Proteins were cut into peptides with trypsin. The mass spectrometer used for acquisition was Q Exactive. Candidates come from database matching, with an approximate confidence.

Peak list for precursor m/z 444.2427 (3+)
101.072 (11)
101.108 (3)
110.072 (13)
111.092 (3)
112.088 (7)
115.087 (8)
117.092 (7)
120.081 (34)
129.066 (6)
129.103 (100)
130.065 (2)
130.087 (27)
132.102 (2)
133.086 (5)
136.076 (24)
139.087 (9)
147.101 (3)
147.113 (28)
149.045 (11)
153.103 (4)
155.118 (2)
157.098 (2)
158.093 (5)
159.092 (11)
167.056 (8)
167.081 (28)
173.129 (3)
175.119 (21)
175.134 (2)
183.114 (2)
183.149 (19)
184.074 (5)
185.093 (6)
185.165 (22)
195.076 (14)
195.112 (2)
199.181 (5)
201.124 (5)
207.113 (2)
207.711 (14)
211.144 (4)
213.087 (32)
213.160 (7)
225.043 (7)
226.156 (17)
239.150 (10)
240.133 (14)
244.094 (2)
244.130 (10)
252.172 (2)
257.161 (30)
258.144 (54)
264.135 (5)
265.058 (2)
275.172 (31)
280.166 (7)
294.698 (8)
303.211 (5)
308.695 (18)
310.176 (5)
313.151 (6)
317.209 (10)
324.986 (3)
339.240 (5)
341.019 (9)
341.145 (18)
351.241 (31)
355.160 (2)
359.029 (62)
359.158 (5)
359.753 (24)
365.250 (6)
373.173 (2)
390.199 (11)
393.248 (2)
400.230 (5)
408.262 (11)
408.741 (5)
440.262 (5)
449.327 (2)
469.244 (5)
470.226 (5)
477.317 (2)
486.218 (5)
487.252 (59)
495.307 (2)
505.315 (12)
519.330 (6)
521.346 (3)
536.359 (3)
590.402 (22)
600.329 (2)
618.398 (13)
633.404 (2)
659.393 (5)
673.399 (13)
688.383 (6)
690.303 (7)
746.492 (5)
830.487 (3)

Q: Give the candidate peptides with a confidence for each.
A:
1) KPKLS(+79.97)PIPDQK (confidence 99%)

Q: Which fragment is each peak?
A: 147.113: y1 | 275.172: y2 | 390.199: y3 | 487.252: y4 | 244.130: y4^2+ | 226.156: b2 | 129.103: y1-18 | 130.087: y1-17 | 257.161: y2-18 | 258.144: y2-17 | 373.173: y3-17 | 469.244: y4-18 | 470.226: y4-17 | 449.327: b4-18 | 536.359: b5-98 | 633.404: b6-98 | 317.209: b6-98^2+ | 746.492: b7-98 | 101.108: a1 | 339.240: int. PKL | 341.145: int. PDQ | 101.072: Q immonium

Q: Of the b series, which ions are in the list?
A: b2.

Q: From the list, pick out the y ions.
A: y1, y2, y3 and y4.

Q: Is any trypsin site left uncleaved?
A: Missed cleavages: 1; C-terminal to K3.

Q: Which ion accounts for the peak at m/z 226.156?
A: Peak at m/z 226.156, assigned b2: the first 2 residues (KP), charge 1+.